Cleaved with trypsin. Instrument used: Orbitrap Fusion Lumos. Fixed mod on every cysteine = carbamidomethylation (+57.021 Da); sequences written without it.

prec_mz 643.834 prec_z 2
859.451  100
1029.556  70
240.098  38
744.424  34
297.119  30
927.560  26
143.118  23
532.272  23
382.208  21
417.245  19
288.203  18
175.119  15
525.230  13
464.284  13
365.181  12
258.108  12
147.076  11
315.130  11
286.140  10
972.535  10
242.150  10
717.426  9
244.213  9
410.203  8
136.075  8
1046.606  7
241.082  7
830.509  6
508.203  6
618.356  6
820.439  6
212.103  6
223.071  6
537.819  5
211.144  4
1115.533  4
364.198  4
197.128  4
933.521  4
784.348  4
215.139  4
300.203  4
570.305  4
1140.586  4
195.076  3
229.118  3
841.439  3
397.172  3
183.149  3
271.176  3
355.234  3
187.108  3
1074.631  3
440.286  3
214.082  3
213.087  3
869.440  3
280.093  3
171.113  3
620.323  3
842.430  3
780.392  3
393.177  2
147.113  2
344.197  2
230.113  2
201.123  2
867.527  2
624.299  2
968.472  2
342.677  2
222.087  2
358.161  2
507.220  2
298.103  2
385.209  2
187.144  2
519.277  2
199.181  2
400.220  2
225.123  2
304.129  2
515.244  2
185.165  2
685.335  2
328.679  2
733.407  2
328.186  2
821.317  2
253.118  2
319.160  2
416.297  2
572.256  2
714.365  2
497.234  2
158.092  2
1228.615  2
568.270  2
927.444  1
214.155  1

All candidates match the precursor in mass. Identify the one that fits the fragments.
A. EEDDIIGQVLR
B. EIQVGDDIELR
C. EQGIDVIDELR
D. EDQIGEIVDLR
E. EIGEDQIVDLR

Best fit: C

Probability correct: 0.99
Fragment annotation: 859.451 = y7, 1029.556 = y9, 240.098 = b2-H2O, 744.424 = y6, 297.119 = b3-H2O, 143.118 = GI-CO internal, 532.272 = y4, 417.245 = y3, 288.203 = y2, 175.119 = y1, 525.230 = b5-H2O, 258.108 = b2, 315.130 = b3, 286.140 = GID internal, 972.535 = y8, 410.203 = b4-H2O, 241.082 = b2-NH3, 570.305 = y10-H2O^2, 1140.586 = y10-NH3, 229.118 = ID internal, 841.439 = y7-H2O, 271.176 = y2-NH3, 171.113 = GI internal, 842.430 = y7-NH3, 230.113 = a2, 201.123 = ID-CO internal, 624.299 = b6-H2O, 358.161 = IDE internal, 298.103 = b3-NH3, 385.209 = GIDV internal, 400.220 = y3-NH3, 515.244 = y4-NH3, 328.186 = IDV internal, 158.092 = y1-NH3
Apparently also in the isolation window: IQLISITTVGDK [z=2] - 147.113 = y1, 242.150 = b2, 319.160 = y3, 355.234 = b3, 519.277 = y5, 620.323 = y6, 733.407 = y7, 820.439 = y8, 933.521 = y9, 1046.606 = y10